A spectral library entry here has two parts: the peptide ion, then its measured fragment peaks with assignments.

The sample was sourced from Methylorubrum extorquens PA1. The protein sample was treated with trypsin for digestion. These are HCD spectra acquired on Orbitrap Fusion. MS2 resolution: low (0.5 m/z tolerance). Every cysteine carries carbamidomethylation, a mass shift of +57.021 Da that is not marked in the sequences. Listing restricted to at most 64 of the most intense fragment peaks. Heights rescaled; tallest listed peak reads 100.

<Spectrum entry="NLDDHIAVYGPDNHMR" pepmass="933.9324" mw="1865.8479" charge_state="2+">
<moz>1563.8 1273.9 1272.8 1259.5 1160.6 1159.7 1157.1 1098.7 1088.5 1041.7 1001.9 990.6 989.6 926.1 925.4 916.8 908.6 905.7 902.3 901.5 900.4 898.7 893.0 882.1 878.6 877.9 871.8 845.6 832.6 827.4 826.5 825.2 820.5 785.6 781.6 780.5 779.5 774.5 769.4 767.1 763.0 729.9 717.4 709.5 708.4 705.6 696.8 691.4 680.6 674.4 657.5 596.3 595.3 594.5 584.4 578.2 567.4 557.3 529.2 465.7 464.6 298.3 253.2 175.1</moz>
<I>7 13 29 7 22 83 7 18 54 36 8 14 68 21 100 17 12 11 14 87 19 9 9 30 48 7 9 7 7 11 67 11 9 10 7 13 19 9 14 15 24 9 7 23 57 14 9 7 39 11 7 14 71 20 13 12 16 30 11 8 7 9 7 13</I>
<ann>"" "y11 isotope" "y11" "" "y10 isotope" "y10" "" "b10" "y9" "b9" "" "y8 isotope" "y8" "" "prec-18(2+)" "" "" "" "" "" "" "" "" "" "b8" "" "" "" "" "y7 isotope" "y7" "" "y14(2+)" "" "" "" "b7" "" "y6" "" "y13(2+)" "" "" "b6 isotope" "b6" "y12(2+)" "" "b6-17" "a6" "" "" "b5 isotope" "b5" "" "" "b5-17" "a5" "y4" "" "" "" "" "" ""</ann>
</Spectrum>
Probability: 0.99